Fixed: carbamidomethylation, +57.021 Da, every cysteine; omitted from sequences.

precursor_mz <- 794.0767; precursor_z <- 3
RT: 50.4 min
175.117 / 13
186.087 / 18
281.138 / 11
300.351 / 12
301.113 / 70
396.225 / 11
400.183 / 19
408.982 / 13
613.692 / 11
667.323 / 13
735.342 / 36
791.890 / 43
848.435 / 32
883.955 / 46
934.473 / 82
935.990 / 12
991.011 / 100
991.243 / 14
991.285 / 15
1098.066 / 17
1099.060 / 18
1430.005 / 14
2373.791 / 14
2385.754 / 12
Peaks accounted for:
175.12: y1
186.09: b2
301.11: b3
400.18: b4
735.34: y13++
791.89: y14++
848.44: y15++
883.96: y16++
934.47: y17++
991.01: y18++
1098.07: y20++
Top candidate: ANDVLTAIIHGMRPEESSANVR (prob. 90%)
Modifications: none
Calculated mass: 2379.1965 Da
Error: +4.9 ppm
Intensity explained: 74%
Cleavages seen: 9 of 21
Source protein: Importin N-terminal domain-containing protein (imb-1, Q9BIB8)
Residues: 176-197

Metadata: Sample origin: Caenorhabditis elegans. The protease used was trypsin. Mass spectrometer: Orbitrap Exploris 480. Fragmentation method: HCD.